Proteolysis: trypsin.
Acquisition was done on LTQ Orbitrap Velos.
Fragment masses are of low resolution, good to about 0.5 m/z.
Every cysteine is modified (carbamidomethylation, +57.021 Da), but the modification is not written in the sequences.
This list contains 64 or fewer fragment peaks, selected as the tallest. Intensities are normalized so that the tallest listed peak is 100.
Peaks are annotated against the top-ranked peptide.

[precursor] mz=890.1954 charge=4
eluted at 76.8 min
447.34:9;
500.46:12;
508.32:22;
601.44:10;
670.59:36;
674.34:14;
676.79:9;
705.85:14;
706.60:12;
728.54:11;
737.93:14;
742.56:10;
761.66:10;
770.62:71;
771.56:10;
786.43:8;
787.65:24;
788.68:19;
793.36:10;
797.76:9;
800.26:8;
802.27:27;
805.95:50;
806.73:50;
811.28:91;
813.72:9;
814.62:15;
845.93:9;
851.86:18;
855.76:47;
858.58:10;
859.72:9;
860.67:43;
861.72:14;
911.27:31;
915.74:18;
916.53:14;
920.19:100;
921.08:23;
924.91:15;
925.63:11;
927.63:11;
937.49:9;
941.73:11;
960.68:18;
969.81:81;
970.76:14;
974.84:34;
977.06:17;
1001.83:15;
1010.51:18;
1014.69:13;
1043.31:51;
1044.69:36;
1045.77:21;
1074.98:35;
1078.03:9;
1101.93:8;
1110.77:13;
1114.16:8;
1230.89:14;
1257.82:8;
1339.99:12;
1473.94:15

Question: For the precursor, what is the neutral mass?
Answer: Taking the proton mass 1.00728 off the m/z and then multiplying by 4 gives 3556.752 Da.

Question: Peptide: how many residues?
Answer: Peptide length = 32 residues.

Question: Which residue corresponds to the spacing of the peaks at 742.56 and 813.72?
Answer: Gap of 71.16 observed, consistent with residue mass 71.04 for alanine (A).

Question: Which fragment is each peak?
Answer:
- y4, 508.32
- y6 +SF, 742.56
- y7 +A, 813.72
- y8 +Q, 941.73
- y12, 1339.99
- y12++, 670.59
- y15++ +AEA, 805.95
- y16++ +V, 855.76
- y17++ +E, 920.19
- y18++ +V, 969.81
- y19++ +F, 1043.31
- y23++, 1257.82
- b7, 787.65
- b8 +Q, 915.74
- b9 +E, 1044.69
- b11 +GE, 1230.89
- b13 +DQ, 1473.94
- b14++ +F, 811.28
- b15++ +V, 860.67
- b17++ +EV, 974.84
- b18++ +A, 1010.51
- b19++ +E, 1074.98
- b5-H2O, 500.46
- y14++ or b7-NH3, 770.62
- y25+++ or b16++, 924.91
- b9 13C, 1045.77

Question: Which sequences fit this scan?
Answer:
  GVTFLLRQEGEDQFVEVAEAPEATQASFPVHR: 99%

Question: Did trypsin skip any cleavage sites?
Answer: Yes: after R7 (1 in all).

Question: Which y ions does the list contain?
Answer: y4, y6, y7, y8, y12, y15, y16, y17, y18, y19 and y23.

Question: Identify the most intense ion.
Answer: Assignment for m/z 920.19: y17++, i.e. the last 17 residues (EVAEAPEATQASFPVHR), charge 2+.

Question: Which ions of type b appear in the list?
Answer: b7, b8, b9, b11, b13, b14, b15, b17, b18 and b19.